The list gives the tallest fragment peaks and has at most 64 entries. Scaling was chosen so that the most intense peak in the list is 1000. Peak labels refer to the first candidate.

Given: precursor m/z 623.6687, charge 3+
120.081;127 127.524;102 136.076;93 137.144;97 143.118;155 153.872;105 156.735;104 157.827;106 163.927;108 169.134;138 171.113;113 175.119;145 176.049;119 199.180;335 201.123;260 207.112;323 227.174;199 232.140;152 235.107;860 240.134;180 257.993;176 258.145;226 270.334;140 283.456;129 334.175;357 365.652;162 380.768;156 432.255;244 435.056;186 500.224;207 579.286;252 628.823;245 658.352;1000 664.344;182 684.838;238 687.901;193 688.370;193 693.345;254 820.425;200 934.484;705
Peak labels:
175.119  y1 +R
232.140  y2 +G
432.255  y4 +LS
658.352  y6 +PE
579.286  y11 2+
628.823  y12 2+ +V
693.345  y13 2+ +E
171.113  b2 +VA
258.145  b3 +S
240.134  b3-H2O
143.118  a2
120.081  imm. F
Peptide call: VASLLEVGTGFHPELSGR (prob. 0.99)
PTMs: none; Chemical formula: C83H133N23O26; Calculated mass: 1867.9792 Da; Matched intensity: 33%; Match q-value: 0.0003; Protein match: ABC transporter domain-containing protein (THSYN_25025, A0A2K8UE57); Protein positions: 111-128; Measured neutral mass: 1867.984 Da; Order taken from the database: V1-A2, G8-H12, P13-E14, L15-S16

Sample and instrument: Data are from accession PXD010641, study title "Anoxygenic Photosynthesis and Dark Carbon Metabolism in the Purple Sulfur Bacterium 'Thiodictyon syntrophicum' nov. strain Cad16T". Organism of origin: Candidatus Thiodictyon syntrophicum str. Cad16. Experimental condition: strain: Cad16T; genome: GCA_002813775.1; material: cells from in situ dialysis bag culture; medium: autotrophic Pfennig's medium II; setting: Lake Cadagno chemocline, in situ. The digestion used trypsin. The measurements used Q Exactive as the mass spectrometer and HCD for fragmentation.